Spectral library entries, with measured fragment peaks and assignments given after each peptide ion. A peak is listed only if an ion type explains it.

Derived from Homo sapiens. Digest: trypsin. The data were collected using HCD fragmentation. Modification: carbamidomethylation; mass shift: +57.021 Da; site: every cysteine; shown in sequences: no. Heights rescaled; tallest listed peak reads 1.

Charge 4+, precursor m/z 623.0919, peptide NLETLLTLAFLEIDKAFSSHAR
```
120.081 / 0.408 "F immonium"
175.119 / 0.089 "y1"
187.144 / 0.469 "int. TL-CO"
191.118 / 0.093 "int. AF-CO"
197.129 / 0.093 "int. TL-H2O"
200.140 / 1.000 "a2"
211.108 / 0.108 "b2-NH3"
213.087 / 0.165 "int. ET-H2O"
215.139 / 0.471 "int. TL"
219.113 / 0.111 "int. AF"
228.135 / 0.373 "b2"
231.098 / 0.078 "int. ET"
233.166 / 0.142 "int. FL-CO"
243.134 / 0.182 "int. LE"
244.130 / 0.076 "int. DK"
261.160 / 0.106 "int. FL"
286.177 / 0.115 "int. TLA"
310.213 / 0.125 "int. TLL-H2O"
326.171 / 0.215 "int. LET-H2O"
328.224 / 0.066 "int. TLL"
332.197 / 0.144 "int. LAF"
340.151 / 0.070 "b3-NH3"
344.181 / 0.088 "int. LET"
357.177 / 0.156 "b3"
383.215 / 0.071 "y3"
390.203 / 0.108 "int. FLE"
433.245 / 0.064 "int. TLAF"
440.211 / 0.076 "b4-H2O"
452.244 / 0.103 "y8++"
458.222 / 0.060 "b4"
461.240 / 0.094 "int. AFLE"
470.248 / 0.102 "y4"
509.759 / 0.091 "y9++"
553.299 / 0.097 "b5-H2O"
557.281 / 0.281 "y5"
566.299 / 0.172 "y10++"
571.308 / 0.063 "b5"
630.821 / 0.347 "y11++"
687.363 / 0.368 "y12++"
704.348 / 0.446 "y6"
760.897 / 0.454 "y13++"
767.430 / 0.099 "b7-H2O"
775.385 / 0.548 "y7"
796.416 / 0.638 "y14++"
852.958 / 0.336 "y15++"
903.482 / 0.827 "y8"
960.025 / 0.225 "y17++"
1018.507 / 0.407 "y9"
1131.591 / 0.252 "y10"
1260.637 / 0.249 "y11"
1373.718 / 0.083 "y12"
1374.721 / 0.094 "y12 13C"
```
How sure: almost certain

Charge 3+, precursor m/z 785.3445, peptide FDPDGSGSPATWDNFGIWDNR
```
120.081 / 0.462 "F immonium"
159.092 / 0.453 "W immonium"
169.098 / 0.054 "int. PA"
175.119 / 0.143 "y1"
185.092 / 0.052 "int. SP"
213.087 / 0.170 "int. DP"
230.077 / 0.039 "int. DN"
235.108 / 0.135 "a2"
252.133 / 0.043 "int. PAT-H2O"
260.140 / 0.062 "int. TW-CO"
263.103 / 0.117 "b2"
270.108 / 0.069 "int. PDG"
270.144 / 0.074 "int. PAT"
272.136 / 0.101 "y2-NH3"
288.136 / 0.065 "int. TW"
289.162 / 0.703 "y2"
302.113 / 0.074 "int. WD"
357.140 / 0.064 "int. PDGS"
403.162 / 0.056 "int. TWD"
404.190 / 0.203 "y3"
416.157 / 0.044 "int. WDN"
501.195 / 0.132 "int. PDGSGS"
571.251 / 0.103 "int. PATWD"
573.241 / 0.086 "y4-NH3"
590.269 / 0.804 "y4"
619.242 / 0.054 "b6"
685.293 / 0.063 "int. PATWDN"
703.356 / 0.170 "y5"
743.352 / 0.048 "y6-NH3"
745.278 / 0.074 "b8-H2O"
760.374 / 1.000 "y6"
763.286 / 0.187 "b8"
787.862 / 0.042 "y13-NH3++"
796.368 / 0.043 "y13++"
907.441 / 0.245 "y7"
931.377 / 0.068 "b10"
1004.469 / 0.056 "y8-NH3"
1014.416 / 0.064 "b11-H2O"
1021.487 / 0.217 "y8"
1032.432 / 0.077 "b11"
1119.483 / 0.095 "y9-NH3"
1136.516 / 0.223 "y9"
1322.597 / 0.085 "y10"
```
How sure: almost certain

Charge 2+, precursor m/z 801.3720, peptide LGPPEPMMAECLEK
```
127.087 / 0.168 "int. GP-CO"
129.102 / 0.103 "y1-H2O"
130.086 / 0.062 "y1-NH3"
133.043 / 0.118 "C(cam) immonium"
147.113 / 0.164 "y1"
155.082 / 0.167 "int. GP"
195.113 / 0.102 "int. PP"
199.108 / 0.141 "int. PE-CO"
201.106 / 0.040 "int. PM-CO"
227.103 / 0.215 "int. PE"
229.100 / 0.100 "int. PM"
246.127 / 0.046 "int. CL-CO"
252.134 / 0.087 "int. GPP"
258.145 / 0.118 "y2-H2O"
268.165 / 0.060 "b3"
274.122 / 0.041 "int. CL"
276.155 / 0.122 "y2"
324.155 / 0.400 "int. PPE"
360.140 / 0.046 "int. PMM"
361.117 / 0.043 "int. AEC"
365.218 / 0.053 "b4"
381.177 / 0.137 "int. GPPE"
389.240 / 0.063 "y3"
403.164 / 0.057 "int. ECL"
431.177 / 0.068 "int. PMMA"
494.260 / 0.084 "b5"
549.270 / 0.235 "y4"
554.745 / 0.239 "y9++"
560.221 / 0.105 "int. PMMAE"
667.793 / 0.088 "y11++"
678.311 / 0.153 "y5"
683.290 / 0.061 "int. PPEPMM"
716.319 / 0.767 "y12++"
720.252 / 0.084 "int. PMMAEC"
749.349 / 0.196 "y6"
880.390 / 0.206 "y7"
1011.430 / 0.112 "y8"
1108.483 / 1.000 "y9"
1219.516 / 0.048 "y10-H2O"
1237.524 / 0.131 "y10"
1334.578 / 0.581 "y11"
```
How sure: almost certain

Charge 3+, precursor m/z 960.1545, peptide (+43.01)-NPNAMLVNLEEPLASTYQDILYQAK
```
101.072 / 0.417 "Q immonium"
102.056 / 0.554 "E immonium"
129.103 / 0.506 "y1-H2O"
130.087 / 0.183 "y1-NH3"
136.076 / 1.000 "Y immonium"
147.113 / 0.701 "y1"
158.057 / 0.235 "b1"
218.151 / 0.453 "y2"
282.182 / 0.629 "int. PLA"
283.141 / 0.821 "int. PNA"
328.196 / 0.174 "y3-H2O"
329.183 / 0.184 "y3-NH3"
346.210 / 0.263 "y3"
357.178 / 0.154 "int. NLE"
414.182 / 0.522 "int. PNAM"
440.190 / 0.935 "b4"
509.273 / 0.722 "y4"
527.266 / 0.519 "int. PNAML"
571.232 / 0.531 "b5"
622.359 / 0.441 "y5"
626.331 / 0.739 "int. PNAMLV"
684.313 / 0.185 "b6"
805.922 / 0.556 "y14++"
806.425 / 0.746 "y14++ 13C"
850.465 / 0.253 "y7"
978.525 / 0.524 "y8"
1141.586 / 0.605 "y9"
1242.626 / 0.237 "y10"
1311.640 / 0.159 "y11-H2O"
1329.662 / 0.974 "y11"
1400.686 / 0.415 "y12"
1610.826 / 0.262 "y14"
```
How sure: almost certain